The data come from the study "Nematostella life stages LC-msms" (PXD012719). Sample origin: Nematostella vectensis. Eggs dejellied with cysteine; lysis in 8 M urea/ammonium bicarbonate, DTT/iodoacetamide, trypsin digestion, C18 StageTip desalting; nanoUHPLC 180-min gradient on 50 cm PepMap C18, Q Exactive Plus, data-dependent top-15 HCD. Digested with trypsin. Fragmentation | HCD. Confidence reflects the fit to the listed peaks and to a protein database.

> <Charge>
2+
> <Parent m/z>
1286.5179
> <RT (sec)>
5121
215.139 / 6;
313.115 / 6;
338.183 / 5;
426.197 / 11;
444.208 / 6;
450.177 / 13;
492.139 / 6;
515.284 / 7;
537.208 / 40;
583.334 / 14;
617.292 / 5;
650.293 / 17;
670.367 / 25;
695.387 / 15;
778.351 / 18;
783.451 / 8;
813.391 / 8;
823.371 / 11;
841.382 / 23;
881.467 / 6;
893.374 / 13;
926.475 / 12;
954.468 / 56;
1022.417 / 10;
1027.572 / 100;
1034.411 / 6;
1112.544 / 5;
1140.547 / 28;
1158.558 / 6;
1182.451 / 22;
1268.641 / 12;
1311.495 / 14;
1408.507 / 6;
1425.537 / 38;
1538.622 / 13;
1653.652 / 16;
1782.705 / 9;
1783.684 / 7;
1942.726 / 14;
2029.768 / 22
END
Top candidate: VSADGLSC(cam)EDINEC(cam)EDQLSC(cam)DR
How sure: 99%
PTMs: carbamidomethylation on C8, carbamidomethylation on C14 and carbamidomethylation on C20; Molecular formula: C98H158N30O45S3; Monoisotopic mass: 2571.0159 Da; Mass error: +2.1 ppm; Explained intensity: 43%; Bond coverage: 14 of 21; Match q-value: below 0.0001; Species: Nematostella vectensis; Precursor neutral mass: 2571.021 Da
Fragment annotation: 450.177 is y3 +C(cam)DR, 537.208 is y4 +S, 650.293 is y5 +L, 778.351 is y6 +Q, 893.374 is y7 +D, 1022.417 is y8 +E, 1182.451 is y9 +C(cam), 1311.495 is y10 +E, 1425.537 is y11 +N, 1538.622 is y12 +I, 1653.652 is y13 +D, 1782.705 is y14 +E, 1942.726 is y15 +C(cam), 2029.768 is y16 +S, 1034.411 is b10, 1408.507 is y11-NH3, 444.208 is DQLS internal, 492.139 is SC(cam)ED internal